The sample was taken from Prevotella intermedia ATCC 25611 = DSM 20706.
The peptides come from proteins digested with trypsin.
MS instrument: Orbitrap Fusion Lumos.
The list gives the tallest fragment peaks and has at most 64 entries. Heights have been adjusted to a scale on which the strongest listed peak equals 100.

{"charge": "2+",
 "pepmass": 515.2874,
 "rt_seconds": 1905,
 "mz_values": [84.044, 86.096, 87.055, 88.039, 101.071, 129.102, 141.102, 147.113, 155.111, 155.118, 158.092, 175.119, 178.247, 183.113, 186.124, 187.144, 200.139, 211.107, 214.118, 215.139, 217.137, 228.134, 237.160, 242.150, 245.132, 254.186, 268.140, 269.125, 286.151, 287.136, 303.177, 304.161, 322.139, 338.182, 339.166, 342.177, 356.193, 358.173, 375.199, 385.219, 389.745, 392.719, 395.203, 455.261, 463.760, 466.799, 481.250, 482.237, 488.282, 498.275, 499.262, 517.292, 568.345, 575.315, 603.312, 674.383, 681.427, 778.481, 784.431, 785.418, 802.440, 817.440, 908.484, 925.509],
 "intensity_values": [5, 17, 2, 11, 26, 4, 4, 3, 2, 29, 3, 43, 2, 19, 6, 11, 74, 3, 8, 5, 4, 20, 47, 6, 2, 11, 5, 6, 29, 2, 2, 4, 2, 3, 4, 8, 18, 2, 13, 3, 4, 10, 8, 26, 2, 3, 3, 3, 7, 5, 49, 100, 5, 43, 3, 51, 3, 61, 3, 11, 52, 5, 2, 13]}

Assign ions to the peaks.
84.044: E-H2O immonium; 86.096: L/I immonium; 87.055: a1; 101.071: Q immonium; 158.092: y1-NH3; 175.119: y1; 200.139: a2; 211.107: b2-NH3; 228.134: b2; 242.150: internal-LQ; 286.151: y2-H2O; 287.136: y2-NH3; 304.161: y2; 338.182: b3-H2O; 339.166: b3-NH3; 356.193: b3; 358.173: y3-NH3; 375.199: y3; 392.719: y7-H2O^2; 455.261: b4; 488.282: y4; 575.315: y5; 674.383: y6; 784.431: y7-H2O; 785.418: y7-NH3; 802.440: y7

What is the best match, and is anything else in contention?
1. NLQVSLAER, 99%

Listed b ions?
b2, b3 and b4.

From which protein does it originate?
Peptidase M13 (CTM53_01135, A0AAJ3RQY7), residues 383 to 391 (shared; other genes: 12).

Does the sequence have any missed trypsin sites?
No site was missed.

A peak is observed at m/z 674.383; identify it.
The m/z 674.383 peak is y6, meaning the last 6 residues (VSLAER), charge 1+.